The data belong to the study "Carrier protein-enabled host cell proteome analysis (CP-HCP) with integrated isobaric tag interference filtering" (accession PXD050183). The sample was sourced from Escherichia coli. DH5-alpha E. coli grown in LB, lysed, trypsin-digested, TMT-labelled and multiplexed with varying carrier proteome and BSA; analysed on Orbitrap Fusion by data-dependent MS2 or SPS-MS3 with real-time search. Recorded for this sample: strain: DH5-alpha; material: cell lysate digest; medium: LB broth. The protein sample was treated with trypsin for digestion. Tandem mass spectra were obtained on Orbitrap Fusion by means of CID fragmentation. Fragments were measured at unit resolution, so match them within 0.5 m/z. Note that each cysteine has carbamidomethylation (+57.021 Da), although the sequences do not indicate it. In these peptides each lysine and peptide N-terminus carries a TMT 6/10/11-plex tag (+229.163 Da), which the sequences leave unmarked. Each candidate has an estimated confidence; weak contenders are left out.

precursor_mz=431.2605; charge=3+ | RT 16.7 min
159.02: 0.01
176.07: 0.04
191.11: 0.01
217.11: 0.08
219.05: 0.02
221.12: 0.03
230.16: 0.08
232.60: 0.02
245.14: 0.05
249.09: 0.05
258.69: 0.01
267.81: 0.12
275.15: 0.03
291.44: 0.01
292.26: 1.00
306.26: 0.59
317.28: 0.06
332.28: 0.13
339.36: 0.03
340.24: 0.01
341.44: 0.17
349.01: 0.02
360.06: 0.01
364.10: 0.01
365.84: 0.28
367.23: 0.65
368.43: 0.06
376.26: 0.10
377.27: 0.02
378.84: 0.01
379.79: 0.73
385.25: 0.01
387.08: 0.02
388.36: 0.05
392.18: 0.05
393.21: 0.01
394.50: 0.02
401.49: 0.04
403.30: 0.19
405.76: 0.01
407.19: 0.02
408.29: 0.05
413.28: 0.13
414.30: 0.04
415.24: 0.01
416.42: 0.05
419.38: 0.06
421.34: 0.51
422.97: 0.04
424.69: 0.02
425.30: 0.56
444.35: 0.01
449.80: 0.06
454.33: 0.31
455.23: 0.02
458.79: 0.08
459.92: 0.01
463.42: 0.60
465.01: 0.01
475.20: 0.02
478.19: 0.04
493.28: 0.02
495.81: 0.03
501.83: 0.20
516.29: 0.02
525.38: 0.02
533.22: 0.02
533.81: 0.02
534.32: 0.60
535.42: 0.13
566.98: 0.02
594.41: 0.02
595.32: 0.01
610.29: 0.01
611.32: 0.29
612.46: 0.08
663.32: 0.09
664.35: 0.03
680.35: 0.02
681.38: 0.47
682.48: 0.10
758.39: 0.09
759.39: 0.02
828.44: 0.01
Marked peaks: 379.79 [b4++], 367.23 [b1], 463.42 [y6++], 534.32 [y3], 306.26 [b3++], 425.30 [prec-H2O+++], 421.34 [b5-H2O++], 681.38 [y4], 611.32 [b3], 341.44 [y4++], 535.42 [y3 isotope], 332.28 [y4-H2O++], 267.81 [y3++], 376.26 [y1], 682.48 [y4 isotope], 758.39 [b4], 612.46 [b3 isotope], 458.79 [b6++], 217.11 [y2++], 368.43 [b1 isotope], 759.39 [b4 isotope], 377.27 [y1 isotope]
Suggested sequence: HPFFTGK
Reliability: 99%
PTMs: only the fixed ones
Calculated mass: 1290.7490 Da
Error: +8.2 ppm
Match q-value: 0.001
Protein match: Large ribosomal subunit protein bL31 (rpmE, P0A7N0)
Residues: 41-47
Species: Escherichia coli
Residues whose order the peaks leave open: P2-F3